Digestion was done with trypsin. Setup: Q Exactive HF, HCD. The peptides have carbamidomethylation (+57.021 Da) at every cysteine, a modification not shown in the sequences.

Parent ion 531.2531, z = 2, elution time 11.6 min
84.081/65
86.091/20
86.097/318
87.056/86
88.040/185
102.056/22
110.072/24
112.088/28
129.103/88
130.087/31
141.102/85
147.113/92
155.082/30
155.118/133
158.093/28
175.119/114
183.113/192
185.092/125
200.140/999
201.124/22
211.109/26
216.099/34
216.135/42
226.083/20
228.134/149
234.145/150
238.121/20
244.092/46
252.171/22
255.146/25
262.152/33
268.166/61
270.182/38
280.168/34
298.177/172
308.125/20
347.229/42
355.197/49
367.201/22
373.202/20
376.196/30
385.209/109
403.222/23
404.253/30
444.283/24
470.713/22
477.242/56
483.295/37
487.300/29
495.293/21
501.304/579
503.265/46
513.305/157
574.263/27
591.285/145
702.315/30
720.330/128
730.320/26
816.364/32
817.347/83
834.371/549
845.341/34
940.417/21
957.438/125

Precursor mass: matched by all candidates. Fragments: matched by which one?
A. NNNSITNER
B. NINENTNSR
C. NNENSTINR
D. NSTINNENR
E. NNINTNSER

The answer is B.

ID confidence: confident, 99%
Fragment annotation:
200.140,a_2
834.371,y_7
86.097,immonium L/I
228.134,b_2
591.285,y_5
720.330,y_6
175.119,y_1
87.056,a_1
817.347,y_7-NH3
477.242,y_4
244.092,int(NE)
216.099,int(NT)
262.152,y_2
816.364,y_7-H2O
702.315,y_6-H2O
376.196,y_3
158.093,y_1-NH3
112.088,immonium R-NH3
574.263,y_5-NH3
211.109,b_2-NH3
102.056,immonium E
226.083,int(NE-H2O)